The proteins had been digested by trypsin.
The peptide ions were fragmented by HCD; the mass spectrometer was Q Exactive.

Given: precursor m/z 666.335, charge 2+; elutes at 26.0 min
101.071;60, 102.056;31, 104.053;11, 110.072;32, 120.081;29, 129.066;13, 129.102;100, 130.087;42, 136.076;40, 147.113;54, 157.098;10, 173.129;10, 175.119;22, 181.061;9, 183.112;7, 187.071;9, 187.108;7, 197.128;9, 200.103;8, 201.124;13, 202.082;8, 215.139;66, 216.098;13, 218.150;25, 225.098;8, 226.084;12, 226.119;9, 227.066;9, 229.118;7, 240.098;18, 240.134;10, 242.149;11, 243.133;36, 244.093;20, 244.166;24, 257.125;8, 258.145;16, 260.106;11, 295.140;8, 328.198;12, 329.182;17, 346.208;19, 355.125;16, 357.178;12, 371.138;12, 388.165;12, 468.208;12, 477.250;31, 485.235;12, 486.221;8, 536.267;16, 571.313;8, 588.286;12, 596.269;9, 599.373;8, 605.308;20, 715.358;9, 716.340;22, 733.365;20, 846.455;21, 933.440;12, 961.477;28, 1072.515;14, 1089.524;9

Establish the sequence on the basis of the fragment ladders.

Neutral precursor mass: 1330.655 Da, from m/z 666.335 at charge 2+.

Start at 19.018 (water plus a proton) and follow the y series from the C-terminus:
y1 147.113: +128.095 = K
y2 218.150: +71.037 = A
y3 346.208: +128.058 = Q
y4 477.250: +131.042 = M
y5 605.308: +128.058 = Q
y6 733.365: +128.057 = Q
y7 846.455: +113.090 = L/I
y8 961.477: +115.022 = D
y9 1089.524: +128.047 = Q
Taking the last y ion from MH+ leaves 242.14 = a gap, perhaps E + L/I, or K + N

b ladder, starting at 1.007 for a proton, read from the N-terminus:
b2 243.133: +242.126 = a gap, perhaps E + L/I, or K + N
b4 486.221: +243.088 = a gap, perhaps D + Q, or E + N, or G + W

These steps get as far as [242.126]QDLQQMQAK, leaving the gaps open. Any L could be I.

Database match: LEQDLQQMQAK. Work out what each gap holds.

242.126 = LE (calculated 242.127)
Total: 1330.655 Da calculated, 1330.655 Da from the precursor.

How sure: 99%
Assignments: 147.113: y1, 218.150: y2, 346.208: y3, 477.250: y4, 605.308: y5, 733.365: y6, 846.455: y7, 961.477: y8, 1089.524: y9, 243.133: b2, 486.221: b4, 129.102: y1-H2O, 130.087: y1-NH3, 201.124: y2-NH3, 328.198: y3-H2O, 329.182: y3-NH3, 588.286: y5-NH3, 716.340: y6-NH3, 1072.515: y9-NH3, 536.267: y9-H2O 2+, 468.208: b4-H2O, 215.139: a2, 200.103: int(QA), 216.098: int(QD-CO), 229.118: int(DL), 242.149: int(LQ), 244.093: int(QD), 257.125: int(QQ), 260.106: int(QM), 357.178: int(QDL), 388.165: int(QQM), 485.235: int(QDLQ), 101.071: imm Q, 102.056: imm E, 104.053: imm M